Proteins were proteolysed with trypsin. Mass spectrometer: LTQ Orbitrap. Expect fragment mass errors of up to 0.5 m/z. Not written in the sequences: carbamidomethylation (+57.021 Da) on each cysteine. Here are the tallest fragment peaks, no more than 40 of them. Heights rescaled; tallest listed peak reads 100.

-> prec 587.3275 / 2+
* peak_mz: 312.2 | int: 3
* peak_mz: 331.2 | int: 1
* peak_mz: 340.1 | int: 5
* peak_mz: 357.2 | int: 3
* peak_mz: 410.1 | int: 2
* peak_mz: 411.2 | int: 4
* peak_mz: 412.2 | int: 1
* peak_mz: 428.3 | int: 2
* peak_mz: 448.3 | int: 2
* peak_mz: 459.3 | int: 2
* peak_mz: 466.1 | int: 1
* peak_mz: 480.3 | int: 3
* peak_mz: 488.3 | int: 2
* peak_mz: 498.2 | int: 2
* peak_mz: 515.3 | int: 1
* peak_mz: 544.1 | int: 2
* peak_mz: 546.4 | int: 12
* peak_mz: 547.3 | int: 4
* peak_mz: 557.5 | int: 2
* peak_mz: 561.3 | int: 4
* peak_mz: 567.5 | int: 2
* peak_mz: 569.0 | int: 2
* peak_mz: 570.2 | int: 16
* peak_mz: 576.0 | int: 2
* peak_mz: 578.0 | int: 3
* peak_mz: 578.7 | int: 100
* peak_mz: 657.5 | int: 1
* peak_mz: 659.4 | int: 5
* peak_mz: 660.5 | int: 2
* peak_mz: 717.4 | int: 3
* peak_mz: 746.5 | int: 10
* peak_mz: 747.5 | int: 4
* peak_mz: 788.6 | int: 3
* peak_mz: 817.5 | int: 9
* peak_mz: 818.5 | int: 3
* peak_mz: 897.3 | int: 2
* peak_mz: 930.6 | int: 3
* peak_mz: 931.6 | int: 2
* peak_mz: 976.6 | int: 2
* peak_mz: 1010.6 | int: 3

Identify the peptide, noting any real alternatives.
QDIASISQALK (prob. 0.99)

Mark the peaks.
y3 331.2; y4 459.3; y5 546.4; y6 659.4; y7 746.5; y8 817.5; y9 930.6; b3 357.2; b4 428.3; b5 515.3; b3-NH3 340.1; b4-NH3 411.2; b5-NH3 498.2; b10-NH3 1010.6; parent-H2O²⁺ 578.7; b4-NH3 13C 412.2; y5 13C 547.3; y6 13C 660.5; y7 13C 747.5; y8 13C 818.5; y9 13C 931.6